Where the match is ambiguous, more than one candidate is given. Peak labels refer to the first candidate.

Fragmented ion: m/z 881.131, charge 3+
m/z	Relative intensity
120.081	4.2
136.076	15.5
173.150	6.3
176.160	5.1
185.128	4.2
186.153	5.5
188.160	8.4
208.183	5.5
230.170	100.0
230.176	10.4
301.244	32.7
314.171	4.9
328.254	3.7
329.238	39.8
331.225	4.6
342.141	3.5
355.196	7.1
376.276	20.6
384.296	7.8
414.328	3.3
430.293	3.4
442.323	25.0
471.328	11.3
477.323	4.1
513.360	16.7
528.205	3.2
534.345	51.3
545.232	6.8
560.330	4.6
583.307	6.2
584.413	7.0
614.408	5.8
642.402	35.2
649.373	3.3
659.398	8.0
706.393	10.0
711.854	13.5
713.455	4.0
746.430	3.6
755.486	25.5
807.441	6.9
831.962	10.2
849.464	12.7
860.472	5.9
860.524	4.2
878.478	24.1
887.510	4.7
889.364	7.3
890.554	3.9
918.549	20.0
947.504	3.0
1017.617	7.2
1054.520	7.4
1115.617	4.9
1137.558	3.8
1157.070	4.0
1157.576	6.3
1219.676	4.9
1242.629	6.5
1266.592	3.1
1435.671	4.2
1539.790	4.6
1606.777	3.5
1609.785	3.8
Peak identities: y1 +K[TMT6plex] (376.276); y2 +T (477.323); y3 +G (534.345); y4 +D (649.373); y5 +G (706.393); y6 +T (807.441); y7 +A (878.478); y10 +GSD (1137.558); y11 +E (1266.592); y12++ +R (711.854); y20++ (1157.070); b1 +[TMT6plex]-V (329.238); b2 +L (442.323); b3 +A (513.360); b4 +E (642.402); b5 +L (755.486); b6 +Y (918.549); b7 +V (1017.617); b9 +SD (1219.676); b18++ (1054.520); y7-H2O (860.472); a1 (301.244); a2 (414.328); a4 (614.408); a6 (890.554); LA internal (185.128); LAE internal (314.171); Imm-Y (136.076); cleaved tag (230.170); y20++ isotope (1157.576)
Best match: [TMT6plex]-VLAELYVSDREGSDATGDGTK[TMT6plex]
Confidence in the match: 99%
PTMs: a TMT 6/10/11-plex tag on the N-terminus and a TMT 6/10/11-plex tag on K21; Elemental formula: C107[13C]8H187N27[15N]2O41; Theoretical neutral mass: 2640.3648 Da; Explained intensity: 72%; Bonds covered: 17 of 20; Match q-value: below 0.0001; Protein match: Asparagine--tRNA ligase, cytoplasmic (NARS1, O43776); Location: 2-22; Taxon: Homo sapiens; Measured neutral mass: 2640.371 Da

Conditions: The sample analysed here came from Homo sapiens. Conditions of this sample: run type: fraction series; material: cells; fraction: 3. Protease: trypsin. Spectra were acquired by HCD fragmentation; the instrument was Q Exactive HF.